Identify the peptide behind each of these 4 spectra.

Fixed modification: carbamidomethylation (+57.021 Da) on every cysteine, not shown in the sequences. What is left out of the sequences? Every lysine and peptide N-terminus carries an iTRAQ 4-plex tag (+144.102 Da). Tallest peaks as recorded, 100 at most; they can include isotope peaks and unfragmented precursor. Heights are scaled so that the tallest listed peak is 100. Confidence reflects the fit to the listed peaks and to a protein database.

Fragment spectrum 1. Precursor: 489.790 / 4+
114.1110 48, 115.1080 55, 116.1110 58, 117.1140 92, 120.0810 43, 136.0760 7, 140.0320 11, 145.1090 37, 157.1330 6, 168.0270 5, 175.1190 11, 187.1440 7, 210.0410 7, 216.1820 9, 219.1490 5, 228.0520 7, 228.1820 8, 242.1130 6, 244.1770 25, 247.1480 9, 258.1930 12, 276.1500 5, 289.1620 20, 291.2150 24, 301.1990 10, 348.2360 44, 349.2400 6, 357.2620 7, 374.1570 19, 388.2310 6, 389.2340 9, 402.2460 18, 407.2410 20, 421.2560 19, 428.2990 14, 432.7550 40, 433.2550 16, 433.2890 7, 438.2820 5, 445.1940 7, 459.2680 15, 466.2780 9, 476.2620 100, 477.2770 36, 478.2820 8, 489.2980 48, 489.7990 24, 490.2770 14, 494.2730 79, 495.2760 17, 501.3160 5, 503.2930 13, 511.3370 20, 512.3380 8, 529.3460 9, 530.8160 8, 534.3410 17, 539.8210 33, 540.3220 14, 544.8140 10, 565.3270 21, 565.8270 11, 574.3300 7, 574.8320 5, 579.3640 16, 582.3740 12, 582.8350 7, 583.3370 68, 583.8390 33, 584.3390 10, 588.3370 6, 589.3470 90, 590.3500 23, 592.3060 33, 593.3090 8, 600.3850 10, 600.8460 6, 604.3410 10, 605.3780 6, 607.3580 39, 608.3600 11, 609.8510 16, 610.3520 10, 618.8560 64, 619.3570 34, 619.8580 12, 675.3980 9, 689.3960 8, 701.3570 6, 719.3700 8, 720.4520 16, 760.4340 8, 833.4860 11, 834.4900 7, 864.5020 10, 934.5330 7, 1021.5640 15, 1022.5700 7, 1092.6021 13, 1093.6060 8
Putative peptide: VYSILASTLKDEGK (high, 99%)
Explained peaks: {"114.1110": "reporter ion", "115.1080": "reporter ion", "116.1110": "reporter ion", "117.1140": "reporter ion", "136.0760": "imm(Y)", "145.1090": "tag ion", "216.1820": "a1", "244.1770": "b1", "291.2150": "y1", "348.2360": "y2", "349.2400": "y2 isotope", "388.2310": "y12^4+", "407.2410": "b2", "432.7550": "y5^2+", "433.2550": "y5^2+ isotope", "459.2680": "y3-H2O", "466.2780": "a3", "476.2620": "b3-H2O", "477.2770": "y3", "478.2820": "y3 isotope", "494.2730": "b3", "495.2760": "b3 isotope", "501.3160": "int. LKD", "530.8160": "y7-H2O^2+", "539.8210": "y7^2+", "540.3220": "y7^2+ isotope", "574.3300": "y8-H2O^2+", "574.8320": "y8-H2O^2+ isotope", "579.3640": "a4", "583.3370": "y8^2+", "583.8390": "y8^2+ isotope", "584.3390": "y8^2+ 2nd isotope", "589.3470": "b4-H2O", "590.3500": "b4-H2O isotope", "592.3060": "y4", "593.3090": "y4 isotope", "607.3580": "b4", "608.3600": "b4 isotope", "609.8510": "y9-H2O^2+", "610.3520": "y9-H2O^2+ isotope", "618.8560": "y9^2+", "619.3570": "y9^2+ isotope", "619.8580": "y9^2+ 2nd isotope", "675.3980": "y10^2+", "864.5020": "y5"}

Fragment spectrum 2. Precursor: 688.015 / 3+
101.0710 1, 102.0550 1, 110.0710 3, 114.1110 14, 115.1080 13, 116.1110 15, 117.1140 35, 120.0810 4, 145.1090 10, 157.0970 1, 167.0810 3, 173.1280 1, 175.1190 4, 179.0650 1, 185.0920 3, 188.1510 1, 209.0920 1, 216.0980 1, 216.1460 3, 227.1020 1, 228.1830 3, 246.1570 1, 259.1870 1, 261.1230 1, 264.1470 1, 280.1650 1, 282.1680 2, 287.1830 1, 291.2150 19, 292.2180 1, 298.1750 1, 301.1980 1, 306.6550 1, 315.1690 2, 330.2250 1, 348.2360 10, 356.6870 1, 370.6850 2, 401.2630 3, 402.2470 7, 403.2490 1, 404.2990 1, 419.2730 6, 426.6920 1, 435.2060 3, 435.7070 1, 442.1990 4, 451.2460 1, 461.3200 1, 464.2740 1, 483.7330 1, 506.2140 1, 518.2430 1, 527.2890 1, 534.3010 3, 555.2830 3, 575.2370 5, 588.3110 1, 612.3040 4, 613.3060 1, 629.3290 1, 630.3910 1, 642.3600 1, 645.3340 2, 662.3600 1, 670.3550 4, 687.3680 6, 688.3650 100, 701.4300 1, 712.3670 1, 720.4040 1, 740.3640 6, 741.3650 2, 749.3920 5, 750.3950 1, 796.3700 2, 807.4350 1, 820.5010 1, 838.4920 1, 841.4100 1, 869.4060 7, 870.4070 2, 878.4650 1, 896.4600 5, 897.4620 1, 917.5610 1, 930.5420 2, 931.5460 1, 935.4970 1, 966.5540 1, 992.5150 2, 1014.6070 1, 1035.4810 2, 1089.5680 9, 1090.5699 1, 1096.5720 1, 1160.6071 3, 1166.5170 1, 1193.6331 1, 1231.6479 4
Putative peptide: HCLGQEPSIFSQDQK (high, 99%)
Explained peaks: {"101.0710": "imm(Q)", "102.0550": "imm(E)", "110.0710": "imm(H)", "114.1110": "reporter ion", "115.1080": "reporter ion", "116.1110": "reporter ion", "117.1140": "reporter ion", "120.0810": "imm(F)", "145.1090": "tag ion", "157.0970": "int. PS-CO", "167.0810": "int. PS-H2O", "185.0920": "int. PS", "209.0920": "int. EP-H2O", "216.0980": "int. SQ", "227.1020": "int. EP", "280.1650": "int. PSI-H2O", "282.1680": "b1", "291.2150": "y1", "292.2180": "y1 isotope", "298.1750": "int. PSI", "306.6550": "b4^2+", "370.6850": "b5^2+", "401.2630": "y2-H2O", "402.2470": "y2-NH3", "403.2490": "y2-NH3 isotope", "419.2730": "y2", "426.6920": "b6-NH3^2+", "435.2060": "b6^2+", "435.7070": "b6^2+ isotope", "442.1990": "b2", "483.7330": "b7^2+", "518.2430": "b8-H2O^2+", "527.2890": "a3", "534.3010": "y3", "555.2830": "b3", "588.3110": "y9-H2O^2+", "612.3040": "b4", "613.3060": "b4 isotope", "645.3340": "y4-NH3", "662.3600": "y4", "712.3670": "a5", "740.3640": "b5", "741.3650": "b5 isotope", "749.3920": "y5", "750.3950": "y5 isotope", "841.4100": "a6", "869.4060": "b6", "870.4070": "b6 isotope", "896.4600": "y6", "897.4620": "y6 isotope", "992.5150": "y7-NH3", "1035.4810": "b8-H2O", "1096.5720": "y8", "1193.6331": "y9"}

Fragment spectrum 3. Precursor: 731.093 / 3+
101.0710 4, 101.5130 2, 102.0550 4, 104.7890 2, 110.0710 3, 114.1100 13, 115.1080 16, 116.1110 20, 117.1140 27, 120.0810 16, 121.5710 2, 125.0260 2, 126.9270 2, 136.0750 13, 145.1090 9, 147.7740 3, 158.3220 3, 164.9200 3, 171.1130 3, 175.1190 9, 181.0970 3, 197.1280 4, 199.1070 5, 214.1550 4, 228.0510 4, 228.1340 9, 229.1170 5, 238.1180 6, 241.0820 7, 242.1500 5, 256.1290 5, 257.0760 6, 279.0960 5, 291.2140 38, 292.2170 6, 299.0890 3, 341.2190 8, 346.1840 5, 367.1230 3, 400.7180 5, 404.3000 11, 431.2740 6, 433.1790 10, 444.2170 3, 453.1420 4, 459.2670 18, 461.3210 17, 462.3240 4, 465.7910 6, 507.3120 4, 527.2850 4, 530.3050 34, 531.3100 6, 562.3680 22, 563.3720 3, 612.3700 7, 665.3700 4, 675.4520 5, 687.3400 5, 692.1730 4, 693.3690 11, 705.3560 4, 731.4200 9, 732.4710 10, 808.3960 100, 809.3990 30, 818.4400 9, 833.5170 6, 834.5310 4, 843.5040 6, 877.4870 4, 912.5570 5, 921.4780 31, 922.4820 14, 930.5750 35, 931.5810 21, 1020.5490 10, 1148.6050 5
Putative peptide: SNLAYDIVQLPTGLTGIK (high, 99%)
Explained peaks: {"101.0710": "imm(Q)", "114.1100": "reporter ion", "115.1080": "reporter ion", "116.1110": "reporter ion", "117.1140": "reporter ion", "136.0750": "imm(Y)", "145.1090": "tag ion", "171.1130": "int. GL", "181.0970": "int. PT-H2O", "199.1070": "int. PT", "214.1550": "int. QL-CO", "228.1340": "int. NL", "229.1170": "int. DI", "238.1180": "int. PTG-H2O", "242.1500": "int. QL", "256.1290": "int. PTG", "279.0960": "int. YD", "291.2140": "y1", "292.2170": "y1 isotope", "341.2190": "int. IVQ", "346.1840": "b2", "404.3000": "y2", "431.2740": "a3", "459.2670": "b3", "461.3210": "y3", "462.3240": "y3 isotope", "465.7910": "y8^2+", "527.2850": "int. PTGLTG", "530.3050": "b4", "531.3100": "b4 isotope", "562.3680": "y4", "563.3720": "y4 isotope", "665.3700": "a5", "675.4520": "y5", "693.3690": "b5", "808.3960": "b6", "809.3990": "b6 isotope", "833.5170": "y7", "912.5570": "y8-H2O", "921.4780": "b7", "922.4820": "b7 isotope", "930.5750": "y8", "931.5810": "y8 isotope", "1020.5490": "b8", "1148.6050": "b9"}

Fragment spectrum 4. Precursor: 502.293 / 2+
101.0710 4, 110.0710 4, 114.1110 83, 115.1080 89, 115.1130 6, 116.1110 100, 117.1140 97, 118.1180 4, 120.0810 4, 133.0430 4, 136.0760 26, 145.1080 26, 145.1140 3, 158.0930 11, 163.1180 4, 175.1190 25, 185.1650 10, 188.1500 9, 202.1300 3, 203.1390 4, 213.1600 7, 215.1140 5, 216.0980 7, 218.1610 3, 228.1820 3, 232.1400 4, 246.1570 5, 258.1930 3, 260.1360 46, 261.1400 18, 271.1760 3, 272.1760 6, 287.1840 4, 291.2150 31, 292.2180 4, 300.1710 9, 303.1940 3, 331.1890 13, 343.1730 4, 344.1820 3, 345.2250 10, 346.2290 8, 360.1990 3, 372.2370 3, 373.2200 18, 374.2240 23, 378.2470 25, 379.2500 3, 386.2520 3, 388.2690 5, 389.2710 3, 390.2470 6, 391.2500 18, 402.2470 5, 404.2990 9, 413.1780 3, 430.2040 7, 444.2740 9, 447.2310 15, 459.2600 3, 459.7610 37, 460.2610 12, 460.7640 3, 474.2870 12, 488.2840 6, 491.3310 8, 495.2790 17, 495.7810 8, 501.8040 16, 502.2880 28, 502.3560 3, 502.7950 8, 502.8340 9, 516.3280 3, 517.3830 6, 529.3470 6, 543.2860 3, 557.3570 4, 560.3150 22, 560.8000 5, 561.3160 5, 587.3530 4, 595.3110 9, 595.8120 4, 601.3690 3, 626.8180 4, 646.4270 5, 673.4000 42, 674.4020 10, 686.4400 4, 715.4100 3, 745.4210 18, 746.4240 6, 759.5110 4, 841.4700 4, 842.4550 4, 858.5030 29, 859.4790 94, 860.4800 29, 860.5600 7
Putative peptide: WLISQGR (fairly high, 95%)
Explained peaks: {"101.0710": "imm(Q)", "114.1110": "reporter ion", "115.1080": "reporter ion", "115.1130": "reporter ion", "116.1110": "reporter ion", "117.1140": "reporter ion", "118.1180": "reporter ion isotope", "145.1080": "tag ion", "158.0930": "y1-NH3", "175.1190": "y1", "215.1140": "y2-NH3", "232.1400": "y2", "303.1940": "a1", "331.1890": "b1", "343.1730": "y3-NH3", "360.1990": "y3", "430.2040": "y4-NH3", "444.2740": "b2", "447.2310": "y4", "543.2860": "y5-NH3", "557.3570": "b3", "560.3150": "y5", "561.3160": "y5 isotope", "673.4000": "y6", "674.4020": "y6 isotope"}

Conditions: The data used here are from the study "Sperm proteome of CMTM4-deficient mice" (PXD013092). This one is from Mus musculus. Recorded for this sample: material: sperm; itraq mix: Cmtm4 knockout and wild type. Digest: trypsin. Acquisition instrument: Q Exactive.